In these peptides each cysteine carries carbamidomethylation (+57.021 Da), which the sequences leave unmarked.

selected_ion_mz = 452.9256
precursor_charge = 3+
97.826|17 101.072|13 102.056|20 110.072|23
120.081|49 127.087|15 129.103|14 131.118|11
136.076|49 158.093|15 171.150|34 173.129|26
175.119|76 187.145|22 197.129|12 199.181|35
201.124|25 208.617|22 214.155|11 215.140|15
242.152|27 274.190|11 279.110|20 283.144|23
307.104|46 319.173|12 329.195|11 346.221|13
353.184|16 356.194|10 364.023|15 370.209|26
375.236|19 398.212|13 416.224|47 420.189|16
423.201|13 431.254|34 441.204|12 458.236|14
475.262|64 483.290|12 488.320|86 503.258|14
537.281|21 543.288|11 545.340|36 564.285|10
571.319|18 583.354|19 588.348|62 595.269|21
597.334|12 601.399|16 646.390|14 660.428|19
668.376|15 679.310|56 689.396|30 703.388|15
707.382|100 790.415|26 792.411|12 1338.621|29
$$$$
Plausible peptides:
#1 LQQLNATLEK[Carbamyl]R 0.90
Formula: C57H101N19O19; Calculated monoisotopic mass: 1355.7521 Da; Mass error: +2.1 ppm; Explained intensity: 29%; Bonds covered: 9 of 10; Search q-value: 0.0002; Precursor neutral mass: 1355.755 Da; Residues the ladder does not order: L1-Q2
Peak labels: 101.072 -> Imm-Q; 102.056 -> Imm-E; 158.093 -> y1-NH3; 175.119 -> y1; 214.155 -> a2; 242.152 -> b2; 329.195 -> y2-NH3; 346.221 -> y2; 353.184 -> b3-NH3; 356.194 -> int(QLN); 370.209 -> b3; 458.236 -> y3-NH3; 475.262 -> y3; 483.290 -> b4; 571.319 -> y4-NH3; 588.348 -> y4; 597.334 -> b5; 668.376 -> b6; 689.396 -> y5

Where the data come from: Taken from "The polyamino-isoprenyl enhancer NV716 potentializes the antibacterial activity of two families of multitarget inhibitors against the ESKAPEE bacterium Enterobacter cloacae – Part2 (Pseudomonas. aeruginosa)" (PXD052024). Taxon: Pseudomonas aeruginosa BWHPSA046. Digestion of the proteins employed trypsin. The peptides were measured on Q Exactive Plus. Where isotope peaks gave a fragment's charge, it was converted to its singly charged m/z.